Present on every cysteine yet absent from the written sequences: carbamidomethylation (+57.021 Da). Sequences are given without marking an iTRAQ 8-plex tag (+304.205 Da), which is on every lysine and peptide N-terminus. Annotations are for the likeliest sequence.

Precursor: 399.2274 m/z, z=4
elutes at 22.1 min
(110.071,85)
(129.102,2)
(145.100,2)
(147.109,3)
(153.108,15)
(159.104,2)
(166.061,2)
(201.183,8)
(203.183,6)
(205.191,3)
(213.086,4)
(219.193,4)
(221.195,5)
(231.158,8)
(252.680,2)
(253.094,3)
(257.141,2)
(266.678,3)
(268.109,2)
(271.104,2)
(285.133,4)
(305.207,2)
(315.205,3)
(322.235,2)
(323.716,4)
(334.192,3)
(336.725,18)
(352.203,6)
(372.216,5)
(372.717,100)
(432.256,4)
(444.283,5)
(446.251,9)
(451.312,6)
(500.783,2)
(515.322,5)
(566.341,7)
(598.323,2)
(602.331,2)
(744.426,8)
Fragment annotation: {"110.071": "imm. H", "213.086": "internal PD", "231.158": "b_1^2", "253.094": "internal HD", "266.678": "b_2^2", "285.133": "internal FH", "315.205": "b_3^2", "352.203": "y_3^2", "372.717": "b_4^2", "446.251": "b_5^2", "451.312": "y_1", "515.322": "b_2-NH3", "566.341": "y_2", "744.426": "b_4"}
Candidates, best first:
1) RAPDFHDK - very strong
Modifications: only the fixed ones; Molecular formula: C57[13C]14H112N20[15N]2O19; Explained intensity: 70%; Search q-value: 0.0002; Observed mass: 1592.880 Da; Order not shown by the fragments: none

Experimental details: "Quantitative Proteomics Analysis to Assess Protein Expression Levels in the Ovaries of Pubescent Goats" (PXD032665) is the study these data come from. The sample analysed here came from Capra hircus. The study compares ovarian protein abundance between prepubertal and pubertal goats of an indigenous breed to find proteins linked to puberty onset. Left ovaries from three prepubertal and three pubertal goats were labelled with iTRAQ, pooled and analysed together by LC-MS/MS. Recorded for this sample: strain: Anhui white goat; material: ovary; itraq mix: prepubertal and pubertal ovaries. The enzyme used for digestion was trypsin. The experiment used Q Exactive HF as its mass spectrometer.